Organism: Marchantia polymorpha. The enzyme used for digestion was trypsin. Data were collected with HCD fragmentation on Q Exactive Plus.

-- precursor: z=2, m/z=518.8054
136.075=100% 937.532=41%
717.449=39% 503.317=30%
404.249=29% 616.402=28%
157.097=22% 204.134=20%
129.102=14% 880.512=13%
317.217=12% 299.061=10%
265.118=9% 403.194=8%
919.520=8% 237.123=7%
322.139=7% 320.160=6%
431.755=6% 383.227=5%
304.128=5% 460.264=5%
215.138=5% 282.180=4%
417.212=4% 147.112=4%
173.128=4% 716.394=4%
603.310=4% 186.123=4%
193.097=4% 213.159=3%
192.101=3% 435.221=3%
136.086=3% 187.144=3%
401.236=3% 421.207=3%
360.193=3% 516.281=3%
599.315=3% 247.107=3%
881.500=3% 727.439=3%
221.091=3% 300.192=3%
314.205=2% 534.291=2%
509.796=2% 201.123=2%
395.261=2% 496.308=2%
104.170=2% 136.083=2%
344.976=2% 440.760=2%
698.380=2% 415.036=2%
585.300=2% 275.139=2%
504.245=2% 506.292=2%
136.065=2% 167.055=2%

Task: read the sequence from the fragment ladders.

The precursor sits at m/z 518.8054 with charge 2+, so the neutral mass is 1035.596 Da.

y series, read from the C-terminus, starting from water plus a proton (19.018):
y1 147.112: +128.094 = K
y2 204.134: +57.022 = G
y3 317.217: +113.083 = L/I
y4 404.249: +87.032 = S
y5 503.317: +99.068 = V
y6 616.402: +113.085 = L/I
y7 717.449: +101.047 = T
y8 880.512: +163.063 = Y
y9 937.532: +57.020 = G
From the final y ion to the whole peptide (MH+): 99.07 = V

b ions read from the N-terminal end; the starting point is a proton (1.007):
b? 157.097: +156.090 = tentatively R, or G + V, order unknown
b? 320.160: +163.063 = Y
b? 421.207: +101.047 = T
b? 534.291: +113.084 = L/I

With a calculated mass of 1035.596 Da, VGYTIVSIGK is the matched peptide. Caveat: nothing in these steps tells L from I.

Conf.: 99%
Fragment matches: [(136.075, "imm(Y)"), (937.532, "y9"), (717.449, "y7"), (503.317, "y5"), (404.249, "y4"), (616.402, "y6"), (157.097, "b2"), (204.134, "y2"), (129.102, "a2"), (880.512, "y8"), (317.217, "y3"), (265.118, "internal-YT"), (403.194, "b4-18"), (919.520, "y9-18"), (237.123, "internal-YT-28"), (322.139, "internal-GYT"), (320.160, "b3"), (431.755, "y8-18^2"), (304.128, "internal-GYT-18"), (460.264, "y9-18^2"), (215.138, "internal-TI"), (147.112, "y1"), (173.128, "internal-SI-28"), (186.123, "y2-18"), (193.097, "internal-GY-28"), (213.159, "internal-IV"), (435.221, "internal-GYTI"), (187.144, "internal-TI-28"), (401.236, "internal-TIVS"), (421.207, "b4"), (516.281, "b5-18"), (247.107, "internal-YT-18"), (221.091, "internal-GY"), (300.192, "y3-17"), (314.205, "internal-TIV"), (534.291, "b5"), (509.796, "precursor-18^2"), (201.123, "internal-SI"), (440.760, "y8^2"), (506.292, "a5")]